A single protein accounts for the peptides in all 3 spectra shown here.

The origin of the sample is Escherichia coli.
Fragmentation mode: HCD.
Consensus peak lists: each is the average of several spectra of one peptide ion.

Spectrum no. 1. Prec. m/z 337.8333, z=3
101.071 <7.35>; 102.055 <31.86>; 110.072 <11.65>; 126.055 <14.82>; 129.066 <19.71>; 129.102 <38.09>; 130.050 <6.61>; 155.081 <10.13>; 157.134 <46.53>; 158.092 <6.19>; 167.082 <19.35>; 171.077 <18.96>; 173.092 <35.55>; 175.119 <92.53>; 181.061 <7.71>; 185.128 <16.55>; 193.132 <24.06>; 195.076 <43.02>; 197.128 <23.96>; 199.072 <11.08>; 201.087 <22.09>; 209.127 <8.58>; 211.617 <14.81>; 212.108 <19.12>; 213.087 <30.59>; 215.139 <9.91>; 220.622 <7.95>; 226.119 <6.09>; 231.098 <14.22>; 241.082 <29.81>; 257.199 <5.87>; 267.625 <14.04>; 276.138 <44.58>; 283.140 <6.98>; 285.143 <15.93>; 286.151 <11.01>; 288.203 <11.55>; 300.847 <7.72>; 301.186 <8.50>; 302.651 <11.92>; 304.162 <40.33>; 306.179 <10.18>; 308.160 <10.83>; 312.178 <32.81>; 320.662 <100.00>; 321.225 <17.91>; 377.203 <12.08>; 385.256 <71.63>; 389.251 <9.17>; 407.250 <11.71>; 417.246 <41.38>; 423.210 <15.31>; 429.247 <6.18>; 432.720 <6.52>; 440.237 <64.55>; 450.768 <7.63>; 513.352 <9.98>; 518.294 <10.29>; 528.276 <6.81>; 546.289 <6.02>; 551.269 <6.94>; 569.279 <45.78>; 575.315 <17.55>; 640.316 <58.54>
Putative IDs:
1) EEIAEQHR, secure
Peak assignments: y1 +R at 175.12; y2 +H at 312.18; y3 +Q at 440.24; y3^2+ at 220.62; y4 +E at 569.28; y4^2+ at 285.14; y5 +A at 640.32; y5^2+ at 320.66; y6^2+ +I at 377.20; y1-NH3 at 158.09; y3-NH3 at 423.21; y3-NH3^2+ at 212.11; y4-H2O at 551.27; y4-H2O^2+ at 276.14; y7-H2O^2+ at 432.72; b2-H2O at 241.08; a1 at 102.06; a2 at 231.10; int(IA-CO) at 157.13; int(AE-CO) at 173.09; int(IA) at 185.13; int(AE) at 201.09; imm. Q at 101.07; imm. H at 110.07

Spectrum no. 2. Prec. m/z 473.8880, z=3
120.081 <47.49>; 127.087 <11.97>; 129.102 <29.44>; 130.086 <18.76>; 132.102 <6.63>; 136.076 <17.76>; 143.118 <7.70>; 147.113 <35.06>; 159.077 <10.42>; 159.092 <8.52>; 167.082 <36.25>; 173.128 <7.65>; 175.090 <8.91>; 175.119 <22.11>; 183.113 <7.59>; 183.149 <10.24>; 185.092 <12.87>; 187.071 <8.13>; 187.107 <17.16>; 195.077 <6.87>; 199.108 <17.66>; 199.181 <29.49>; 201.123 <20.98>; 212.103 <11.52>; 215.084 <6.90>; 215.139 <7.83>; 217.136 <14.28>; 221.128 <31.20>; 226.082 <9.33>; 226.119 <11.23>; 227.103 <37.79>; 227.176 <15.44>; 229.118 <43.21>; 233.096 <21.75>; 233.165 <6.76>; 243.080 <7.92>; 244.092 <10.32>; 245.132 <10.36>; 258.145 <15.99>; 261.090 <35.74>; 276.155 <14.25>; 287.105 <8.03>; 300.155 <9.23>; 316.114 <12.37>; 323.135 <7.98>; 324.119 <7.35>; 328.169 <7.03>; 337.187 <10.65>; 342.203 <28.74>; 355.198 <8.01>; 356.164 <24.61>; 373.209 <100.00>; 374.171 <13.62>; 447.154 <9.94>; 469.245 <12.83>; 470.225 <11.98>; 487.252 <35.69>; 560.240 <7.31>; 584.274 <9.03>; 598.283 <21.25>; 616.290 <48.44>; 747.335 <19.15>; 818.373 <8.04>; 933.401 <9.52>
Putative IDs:
1) EMLLDAMENPEK, secure
Peak assignments: y1 +K at 147.11; y2 +E at 276.16; y3 +P at 373.21; y3^2+ at 187.11; y5 +EN at 616.29; y6 +M at 747.34; y7 +A at 818.37; b2 +EM at 261.09; b3 +L at 374.17; b4 +L at 487.25; b8 at 933.40; y1-H2O at 129.10; y1-NH3 at 130.09; y2-H2O at 258.15; y3-H2O at 355.20; y4-NH3 at 470.23; y5-H2O at 598.28; b2-H2O at 243.08; b3-H2O at 356.16; b4-H2O at 469.25; b5-H2O at 584.27; a2 at 233.10; int(DA-CO) at 159.08; int(DA) at 187.07; int(PE-CO) at 199.11; int(LL-CO) at 199.18; int(LD-CO) at 201.12; int(NP) at 212.10; int(ML-CO) at 217.14; int(EN-H2O) at 226.08; int(PE) at 227.10; int(LL) at 227.18; int(LD) at 229.12; int(EN) at 244.09; int(ML) at 245.13; int(LDA) at 300.16; int(LLD) at 342.20; int(DAME) at 447.15

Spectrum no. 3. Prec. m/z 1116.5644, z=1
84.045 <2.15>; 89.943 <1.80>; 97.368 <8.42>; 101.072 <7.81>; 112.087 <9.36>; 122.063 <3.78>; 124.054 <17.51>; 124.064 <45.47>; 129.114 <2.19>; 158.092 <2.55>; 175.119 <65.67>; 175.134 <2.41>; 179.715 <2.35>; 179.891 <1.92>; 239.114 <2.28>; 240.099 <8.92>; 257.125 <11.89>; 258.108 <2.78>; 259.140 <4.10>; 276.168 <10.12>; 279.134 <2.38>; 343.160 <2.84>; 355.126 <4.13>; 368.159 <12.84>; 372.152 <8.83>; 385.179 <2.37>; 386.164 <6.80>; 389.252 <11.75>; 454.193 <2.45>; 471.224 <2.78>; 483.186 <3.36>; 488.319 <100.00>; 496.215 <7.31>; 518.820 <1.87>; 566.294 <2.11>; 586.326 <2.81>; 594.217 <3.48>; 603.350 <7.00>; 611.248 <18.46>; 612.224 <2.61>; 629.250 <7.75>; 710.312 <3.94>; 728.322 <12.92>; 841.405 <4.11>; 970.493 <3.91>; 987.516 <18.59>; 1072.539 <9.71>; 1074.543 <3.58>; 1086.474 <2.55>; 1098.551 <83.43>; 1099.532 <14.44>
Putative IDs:
1) EQQQDVITR, secure
Peak assignments: y1 +R at 175.12; y2 +T at 276.17; y3 +I at 389.25; y4 +V at 488.32; y5 +D at 603.35; y8 +QQQ at 987.52; b2 +EQ at 258.11; b3 +Q at 386.16; b5 +QD at 629.25; b6 +V at 728.32; b7 +I at 841.41; y5-NH3 at 586.33; y8-NH3 at 970.49; b4-H2O at 496.22; b5-H2O at 611.25; b5-NH3 at 612.22; b6-H2O at 710.31; precursor-H2O at 1098.55; precursor-NH3 at 1099.53; int(QQ) at 257.13; int(QDV) at 343.16; int(QQD) at 372.15; int(QQQ) at 385.18; int(QQDV) at 471.22; imm. E-H2O at 84.05; imm. Q at 101.07; imm. R-NH3 at 112.09; imm. R at 129.11

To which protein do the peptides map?
Formate acetyltransferase 1 (pflB, P09373).

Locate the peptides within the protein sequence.
EEIAEQHR (222-229), EMLLDAMENPEK (714-725), EQQQDVITR (746-754).

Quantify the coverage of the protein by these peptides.
Residue count: 29 covered of 760 total (4%).